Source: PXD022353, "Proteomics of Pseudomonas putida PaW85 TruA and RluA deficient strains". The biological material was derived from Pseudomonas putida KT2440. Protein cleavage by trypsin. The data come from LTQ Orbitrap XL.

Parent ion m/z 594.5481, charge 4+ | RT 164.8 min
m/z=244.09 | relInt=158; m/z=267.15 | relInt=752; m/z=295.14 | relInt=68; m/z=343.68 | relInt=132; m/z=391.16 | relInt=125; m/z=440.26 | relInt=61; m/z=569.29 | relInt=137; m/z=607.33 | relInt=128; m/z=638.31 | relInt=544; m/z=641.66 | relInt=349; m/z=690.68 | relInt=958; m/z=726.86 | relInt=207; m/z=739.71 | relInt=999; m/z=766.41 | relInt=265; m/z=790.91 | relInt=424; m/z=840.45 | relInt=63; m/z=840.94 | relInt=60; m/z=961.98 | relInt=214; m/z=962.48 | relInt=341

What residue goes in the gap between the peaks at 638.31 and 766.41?
That is a gap of 128.10, so it matches lysine (K) (residue mass 128.09).

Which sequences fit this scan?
{"SAFFDQVKVTDEELKAQYEK": 0.99}

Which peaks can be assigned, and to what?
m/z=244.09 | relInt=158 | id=internal DQ; m/z=267.15 | relInt=752 | id=internal FF-CO; m/z=295.14 | relInt=68 | id=internal FF; m/z=343.68 | relInt=132 | id=unassigned; m/z=391.16 | relInt=125 | id=internal FDQ; m/z=440.26 | relInt=61 | id=unassigned; m/z=569.29 | relInt=137 | id=y9^2; m/z=607.33 | relInt=128 | id=unassigned; m/z=638.31 | relInt=544 | id=y5; m/z=641.66 | relInt=349 | id=y16^3; m/z=690.68 | relInt=958 | id=y17^3; m/z=726.86 | relInt=207 | id=y12^2; m/z=739.71 | relInt=999 | id=y18^3; m/z=766.41 | relInt=265 | id=y6; m/z=790.91 | relInt=424 | id=y13^2; m/z=840.45 | relInt=63 | id=y14^2; m/z=840.94 | relInt=60 | id=unassigned; m/z=961.98 | relInt=214 | id=y16^2; m/z=962.48 | relInt=341 | id=y16^2 iso1

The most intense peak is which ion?
The m/z 739.71 peak is y18^3, meaning the last 18 residues (FFDQVKVTDEELKAQYEK), charge 3+.